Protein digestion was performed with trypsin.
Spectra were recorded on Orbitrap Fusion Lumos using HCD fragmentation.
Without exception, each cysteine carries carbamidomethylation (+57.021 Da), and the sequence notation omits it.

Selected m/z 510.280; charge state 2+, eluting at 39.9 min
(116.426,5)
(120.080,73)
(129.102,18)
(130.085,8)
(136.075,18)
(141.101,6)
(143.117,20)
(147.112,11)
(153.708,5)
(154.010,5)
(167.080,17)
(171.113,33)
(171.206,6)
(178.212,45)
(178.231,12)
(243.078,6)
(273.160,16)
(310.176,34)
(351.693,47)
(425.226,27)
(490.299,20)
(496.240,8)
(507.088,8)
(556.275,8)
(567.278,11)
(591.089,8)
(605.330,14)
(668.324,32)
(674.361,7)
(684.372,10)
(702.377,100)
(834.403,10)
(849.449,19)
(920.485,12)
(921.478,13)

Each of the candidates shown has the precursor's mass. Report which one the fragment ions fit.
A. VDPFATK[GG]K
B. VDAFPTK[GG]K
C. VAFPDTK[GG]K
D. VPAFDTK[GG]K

Best fit: C

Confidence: confident, 99%
Fragment annotation:
- y1 +K, 147.112
- y3 +TK[GG], 490.299
- y4 +D, 605.330
- y5 +P, 702.377
- y5++, 351.693
- y6 +F, 849.449
- y6++, 425.226
- y7 +A, 920.485
- b2 +VA, 171.113
- y1-H2O, 129.102
- y1-NH3, 130.085
- y5-H2O, 684.372
- a2, 143.117
- internal-PDTK[GG], 556.275
- immonium F, 120.080